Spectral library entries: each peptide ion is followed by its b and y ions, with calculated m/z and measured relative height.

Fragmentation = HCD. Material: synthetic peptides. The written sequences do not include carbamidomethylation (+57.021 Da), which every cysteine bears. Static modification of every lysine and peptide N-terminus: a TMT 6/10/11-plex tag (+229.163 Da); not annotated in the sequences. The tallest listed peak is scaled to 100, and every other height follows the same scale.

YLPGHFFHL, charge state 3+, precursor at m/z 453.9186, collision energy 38
132.102	9	y1
269.161	43	y2
350.682	10	y5²⁺
393.234	100	b1
399.229	65	b5²⁺
416.229	11	y3
427.719	3	y7²⁺
472.763	12	b6²⁺
506.318	89	b2
546.297	2	b7²⁺
563.298	8	y4
603.370	6	b3
660.392	81	b4
700.357	3	y5
757.378	3	y6
797.451	10	b5
854.431	2	y7
944.519	3	b6
1091.588	1	b7

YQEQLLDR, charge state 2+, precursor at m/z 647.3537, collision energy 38
175.119	100	y1
290.146	5	y2
393.234	15	b1
403.230	4	y3
516.314	4	y4
521.292	17	b2
644.373	10	y5
650.335	21	b3
773.415	5	y6
778.393	31	b4
891.477	19	b5
901.474	11	y7
1004.561	6	b6
1119.588	21	b7

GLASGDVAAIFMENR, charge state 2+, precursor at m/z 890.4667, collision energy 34
175.119	52	y1
287.192	46	b1
289.162	90	y2
400.276	66	b2
418.204	9	y3
471.313	59	b3
549.245	12	y4
558.345	26	b4
615.366	9	b5
696.313	24	y5
730.393	100	b6
809.397	12	y6
829.462	29	b7
880.435	13	y7
900.499	41	b8
951.472	17	y8
971.536	63	b9
1050.540	65	y9
1084.620	29	b10
1222.589	19	y11
1231.688	15	b11
1309.620	22	y12
1380.658	24	y13
1491.771	7	b13
1493.742	6	y14

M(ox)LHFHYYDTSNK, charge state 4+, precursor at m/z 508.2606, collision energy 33
245.663	4	y2²⁺
289.179	5	y3²⁺
314.178	9	b3²⁺
358.851	2	b6³⁺
376.276	83	y1
377.206	4	b1
387.712	3	b4²⁺
413.206	2	b7³⁺
451.548	43	b8³⁺
456.242	74	b5²⁺
485.231	6	b9³⁺
490.319	100	y2
537.773	50	b6²⁺
577.351	33	y3
619.305	15	b7²⁺
627.349	9	b3
628.809	1	y8²⁺
676.818	50	b8²⁺
727.342	5	b9²⁺
770.858	1	b10²⁺
774.417	12	b4
793.425	3	y5
911.476	3	b5

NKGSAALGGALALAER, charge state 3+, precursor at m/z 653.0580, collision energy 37
175.119	59	y1
304.162	4	y2
344.213	10	b1
351.239	10	b2²⁺
375.199	8	y3
379.750	8	b3²⁺
423.266	35	b4²⁺
458.784	64	b5²⁺
485.788	2	y10²⁺
488.283	9	y4
494.303	100	b6²⁺
550.845	42	b7²⁺
559.320	16	y5
579.356	22	b8²⁺
607.867	46	b9²⁺
643.385	83	b10²⁺
672.404	9	y6
699.927	37	b11²⁺
735.446	33	b12²⁺
743.441	4	y7
791.988	5	b13²⁺
800.462	11	y8
807.480	6	y15²⁺
827.506	2	b14²⁺
845.525	1	b4
857.484	41	y9
892.028	7	b15²⁺
916.562	4	b5
970.568	16	y10
987.599	4	b6
1041.605	10	y11
1100.683	1	b7
1112.642	5	y12
1199.674	3	y13
1256.696	6	y14
1285.763	1	b10

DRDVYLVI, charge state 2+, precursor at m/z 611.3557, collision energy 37
132.102	8	y1
231.170	16	y2
345.197	4	b1
358.200	11	b4²⁺
439.732	63	b5²⁺
496.274	100	b6²⁺
501.298	2	b2
545.808	41	b7²⁺
616.325	6	b3
715.394	5	b4
877.514	4	y7
878.457	22	b5
991.541	26	b6
1090.609	3	b7

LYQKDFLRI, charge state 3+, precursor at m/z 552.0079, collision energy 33
548.355	38	y4
553.834	100	b5²⁺
627.368	25	b6²⁺
656.385	12	y8²⁺
683.910	12	b7²⁺

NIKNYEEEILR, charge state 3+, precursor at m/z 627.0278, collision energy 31
175.119	45	y1
288.203	5	y2
344.213	7	b1
401.287	17	y3
407.781	14	b3²⁺
457.297	5	b2
464.803	12	b4²⁺
530.330	13	y4
546.334	13	b5²⁺
610.856	28	b6²⁺
659.372	14	y5
675.377	32	b7²⁺
711.893	11	y9²⁺
739.898	100	b8²⁺
768.435	11	y10²⁺
788.415	9	y6
796.440	56	b9²⁺
852.982	37	b10²⁺
951.478	7	y7
1065.521	7	y8

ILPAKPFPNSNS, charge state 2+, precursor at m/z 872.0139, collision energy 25
343.254	48	b1
456.338	100	b2
518.221	29	y5
613.407	40	b7²⁺
624.428	6	b4
644.348	11	y10²⁺
700.890	11	y11²⁺
718.955	16	b9²⁺
762.342	30	y7
762.471	11	b10²⁺
819.493	48	b11²⁺
981.686	28	b5
1119.600	7	y8
1225.807	16	b7
1287.689	41	y10
1400.774	14	y11

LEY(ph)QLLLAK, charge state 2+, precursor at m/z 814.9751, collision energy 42
343.254	77	b1
376.276	100	y1
447.313	94	y2
472.297	87	b2
560.397	66	y3
673.481	40	y4
715.327	35	b3
786.565	19	y5
843.385	66	b4
914.624	6	y6
956.469	56	b5
1069.553	36	b6
1157.653	2	y7
1182.637	11	b7
1253.674	4	b8
1286.696	2	y8

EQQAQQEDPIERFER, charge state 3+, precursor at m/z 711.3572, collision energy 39
175.119	26	y1
226.119	1	y3²⁺
304.169	12	y4²⁺
359.213	11	b1
368.690	2	y5²⁺
425.233	1	y6²⁺
451.230	5	y3
473.759	100	y7²⁺
487.271	12	b2
531.272	2	y8²⁺
607.331	1	y4
615.330	13	b3
686.367	9	b4
814.426	5	b5
942.484	2	b6
946.510	4	y7
979.476	1	b14²⁺
1071.527	1	b7
1186.554	6	b8

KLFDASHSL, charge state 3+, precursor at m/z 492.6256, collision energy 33
110.071	49	imm(H)
132.102	4	y1
219.134	15	y2
294.218	2	b1²⁺
350.760	2	b2²⁺
356.193	3	y3
424.294	2	b3²⁺
481.807	34	b4²⁺
514.262	1	y5
517.326	25	b5²⁺
560.842	100	b6²⁺
629.371	8	b7²⁺
672.887	1	b8²⁺
1120.677	2	b6

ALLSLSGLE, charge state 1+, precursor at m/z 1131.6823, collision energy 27
301.207	7	b1
414.291	21	b2
527.375	50	b3
614.407	52	b4
727.492	54	b5
814.524	59	b6
871.545	46	b7
984.629	100	b8

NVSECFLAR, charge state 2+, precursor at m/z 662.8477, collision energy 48
175.119	100	y1
246.156	15	y2
344.213	80	b1
359.240	8	y3
443.282	49	b2
506.309	7	y4
530.314	30	b3
659.356	51	b4
666.339	10	y5
795.382	2	y6
819.387	26	b5
882.414	4	y7
966.455	3	b6